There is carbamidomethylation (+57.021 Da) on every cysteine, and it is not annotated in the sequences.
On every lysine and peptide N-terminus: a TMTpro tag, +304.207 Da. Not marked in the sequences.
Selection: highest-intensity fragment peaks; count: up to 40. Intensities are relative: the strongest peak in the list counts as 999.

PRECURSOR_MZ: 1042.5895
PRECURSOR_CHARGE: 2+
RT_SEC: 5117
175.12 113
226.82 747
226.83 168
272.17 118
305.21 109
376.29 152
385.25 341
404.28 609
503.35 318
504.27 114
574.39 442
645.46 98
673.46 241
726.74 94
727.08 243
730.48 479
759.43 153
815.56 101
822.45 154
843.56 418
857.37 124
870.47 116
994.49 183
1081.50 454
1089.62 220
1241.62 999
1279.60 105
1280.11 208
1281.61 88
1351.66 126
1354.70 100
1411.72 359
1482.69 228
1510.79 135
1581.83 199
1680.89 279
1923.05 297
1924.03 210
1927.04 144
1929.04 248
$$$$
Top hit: VVAVGLPPESMSLDIPR
Conf.: 99%
Chemical formula: C87[13C]7H159N21[15N]2O27S
Mass error: -1.3 ppm
Share of listed intensity explained: 56%
Bonds covered: 9 of 16
Observed mass: 2083.164 Da
Stretches of unproven order: P7-D14
Assignments: 1241.62: y11, 404.28: b1, 730.48: b5, 574.39: b3, 843.56: b6, 1411.72: y13, 385.25: y3, 503.35: b2, 1680.89: y16, 673.46: b4, 1581.83: y15, 376.29: a1, 1510.79: y14, 272.17: y2, 175.12: y1, 305.21: whole tag, 815.56: a6, 1354.70: y12, 645.46: a4

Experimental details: Proteolysis: trypsin. Instrument | Orbitrap Fusion Lumos.